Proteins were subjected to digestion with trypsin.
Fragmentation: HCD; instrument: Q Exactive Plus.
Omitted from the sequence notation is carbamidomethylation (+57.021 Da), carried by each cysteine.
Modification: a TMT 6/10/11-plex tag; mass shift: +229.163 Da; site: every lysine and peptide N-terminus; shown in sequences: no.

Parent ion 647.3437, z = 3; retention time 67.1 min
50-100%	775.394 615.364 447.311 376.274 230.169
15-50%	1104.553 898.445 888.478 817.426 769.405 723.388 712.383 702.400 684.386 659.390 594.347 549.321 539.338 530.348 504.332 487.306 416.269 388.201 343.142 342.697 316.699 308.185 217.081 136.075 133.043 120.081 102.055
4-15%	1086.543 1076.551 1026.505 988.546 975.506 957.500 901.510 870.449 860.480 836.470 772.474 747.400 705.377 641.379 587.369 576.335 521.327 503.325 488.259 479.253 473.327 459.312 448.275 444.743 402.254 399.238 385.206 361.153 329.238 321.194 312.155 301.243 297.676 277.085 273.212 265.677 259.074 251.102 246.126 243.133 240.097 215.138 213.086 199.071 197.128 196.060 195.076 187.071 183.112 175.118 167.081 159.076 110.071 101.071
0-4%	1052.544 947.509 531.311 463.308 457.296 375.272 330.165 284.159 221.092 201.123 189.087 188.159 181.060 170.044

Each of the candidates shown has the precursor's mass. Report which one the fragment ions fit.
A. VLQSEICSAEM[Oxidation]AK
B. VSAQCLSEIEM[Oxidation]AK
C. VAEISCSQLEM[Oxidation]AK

B; VSAQCLSEIEM[Oxidation]AK.

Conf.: 0.99
Peaks accounted for: imm(Q) = 101.071; imm(E) = 102.055; imm(C(cam)) = 133.043; whole tag = 230.169; y3-64^2 = 265.677; y3^2 = 297.676; a1 = 301.243; int. LSE-18 = 312.155; b1 = 329.238; int. LSE = 330.165; int. CLS-18 = 343.142; int. CLS = 361.153; y1 = 376.274; b2 = 416.269; y2 = 447.311; a3 = 459.312; b3 = 487.306; y3-64 = 530.348; y3-18 = 576.335; a4 = 587.369; y3 = 594.347; b4 = 615.364; y4-64 = 659.390; y4-18 = 705.377; y4 = 723.388; a5 = 747.400; y5-64 = 772.474; b5 = 775.394; y5 = 836.470; a6 = 860.480; b6 = 888.478; y6-64 = 901.510; y6-18 = 947.509; b7-18 = 957.500; b7 = 975.506; y7-64 = 988.546; y7 = 1052.544; a8 = 1076.551; b8-18 = 1086.543; b8 = 1104.553